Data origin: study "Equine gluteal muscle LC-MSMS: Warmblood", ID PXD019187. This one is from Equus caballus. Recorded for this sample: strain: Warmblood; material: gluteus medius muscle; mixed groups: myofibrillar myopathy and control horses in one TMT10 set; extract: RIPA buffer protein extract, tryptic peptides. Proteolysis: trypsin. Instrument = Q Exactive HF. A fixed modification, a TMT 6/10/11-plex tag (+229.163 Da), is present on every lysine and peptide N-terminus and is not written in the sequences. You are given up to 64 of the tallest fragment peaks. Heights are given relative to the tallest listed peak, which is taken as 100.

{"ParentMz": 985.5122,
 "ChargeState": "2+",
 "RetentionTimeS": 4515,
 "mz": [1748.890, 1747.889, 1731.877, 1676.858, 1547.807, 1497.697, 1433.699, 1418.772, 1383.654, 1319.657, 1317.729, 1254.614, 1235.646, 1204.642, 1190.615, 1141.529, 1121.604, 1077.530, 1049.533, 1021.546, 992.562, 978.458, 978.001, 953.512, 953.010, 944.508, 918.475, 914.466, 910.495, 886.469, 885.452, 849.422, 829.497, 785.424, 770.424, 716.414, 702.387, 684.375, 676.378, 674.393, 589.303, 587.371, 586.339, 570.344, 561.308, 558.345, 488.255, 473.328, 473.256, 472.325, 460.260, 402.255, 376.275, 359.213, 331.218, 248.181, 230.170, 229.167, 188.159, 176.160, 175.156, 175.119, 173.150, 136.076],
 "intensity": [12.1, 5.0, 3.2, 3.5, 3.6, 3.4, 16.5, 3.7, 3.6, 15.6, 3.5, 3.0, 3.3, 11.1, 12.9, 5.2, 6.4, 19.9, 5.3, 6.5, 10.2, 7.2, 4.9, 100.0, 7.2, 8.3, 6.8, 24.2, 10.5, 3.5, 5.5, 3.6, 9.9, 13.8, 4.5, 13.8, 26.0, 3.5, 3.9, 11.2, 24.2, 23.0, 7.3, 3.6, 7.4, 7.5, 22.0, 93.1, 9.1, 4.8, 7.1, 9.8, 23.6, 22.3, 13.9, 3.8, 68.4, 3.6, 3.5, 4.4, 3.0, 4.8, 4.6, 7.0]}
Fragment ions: y1+ +K at 376.275; y2+ +P at 473.328; y3+ +N at 587.371; y4+ +E at 716.414; y5+ +L at 829.497; y6+ +Y at 992.562; y7+ +E at 1121.604; y7++ at 561.308; b1+ +E at 359.213; b2+ +E at 488.255; b3+ +T at 589.303; b4+ +L at 702.387; b5+ +M(+15.99) at 849.422; b6+ +E at 978.458; b7+ +Y at 1141.529; b8+ +L at 1254.614; b9+ +E at 1383.654; b10+ +N at 1497.697; y3-NH3+ at 570.344; y8-CH4SO+ at 1204.642; y9-CH4SO+ at 1317.729; y10-CH4SO+ at 1418.772; y11-CH4SO+ at 1547.807; b4-H2O+ at 684.375; b5-CH4SO+ at 785.424; b6-CH4SO+ at 914.466; b7-CH4SO+ at 1077.530; b8-CH4SO+ at 1190.615; b9-CH4SO+ at 1319.657; b10-CH4SO+ at 1433.699; a1+ at 331.218; a2+ at 460.260; a4+ at 674.393; p-CH4SO++ at 953.512; imm(Y) at 136.076; tag ion at 230.170
ID: EETLM(+15.99)EYLENPK
Reliability: near certain, 99%
Error: -1.1 ppm
Order taken from the database: none